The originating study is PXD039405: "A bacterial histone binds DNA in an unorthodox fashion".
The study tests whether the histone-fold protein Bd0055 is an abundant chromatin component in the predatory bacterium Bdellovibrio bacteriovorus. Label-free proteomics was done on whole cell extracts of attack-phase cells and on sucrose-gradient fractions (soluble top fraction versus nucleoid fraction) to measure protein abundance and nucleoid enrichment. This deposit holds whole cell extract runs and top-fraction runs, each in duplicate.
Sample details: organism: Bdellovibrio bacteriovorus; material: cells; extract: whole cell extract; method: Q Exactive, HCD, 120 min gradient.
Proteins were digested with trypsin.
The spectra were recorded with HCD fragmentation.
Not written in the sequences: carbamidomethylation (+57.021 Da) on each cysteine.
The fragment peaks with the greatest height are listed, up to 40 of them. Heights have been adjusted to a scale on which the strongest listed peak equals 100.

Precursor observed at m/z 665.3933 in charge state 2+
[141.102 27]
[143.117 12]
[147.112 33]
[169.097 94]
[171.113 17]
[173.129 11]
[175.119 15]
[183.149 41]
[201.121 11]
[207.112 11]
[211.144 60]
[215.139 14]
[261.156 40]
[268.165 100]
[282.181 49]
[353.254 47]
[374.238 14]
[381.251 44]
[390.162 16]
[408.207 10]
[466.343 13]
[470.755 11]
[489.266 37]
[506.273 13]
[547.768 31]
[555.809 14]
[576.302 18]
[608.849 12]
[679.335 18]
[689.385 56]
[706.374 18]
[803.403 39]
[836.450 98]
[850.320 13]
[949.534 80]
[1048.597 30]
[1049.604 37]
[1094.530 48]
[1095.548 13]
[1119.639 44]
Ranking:
- LPAVLFSIDINK 0.99
PTMs: none
Calculated mass: 1328.7704 Da
Mass error: +1.2 ppm
Intensity explained: 76%
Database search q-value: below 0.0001
Taxon: Bdellovibrio bacteriovorus
Precursor neutral mass: 1328.772 Da
Assignments:
y1: 147.112
y2: 261.156
y3: 374.238
y4: 489.266
y6: 689.385
y7: 836.450
y8: 949.534
y9: 1048.597
y10: 1119.639
y11(2+): 608.849
b2: 211.144
b3: 282.181
b4: 381.251
a2: 183.149
a4: 353.254
int(PA-CO): 141.102
int(AV-CO): 143.117
int(PA): 169.097
int(AV): 171.113
int(SI-CO): 173.129
int(SI): 201.121
int(PAV): 268.165
y9 13C: 1049.604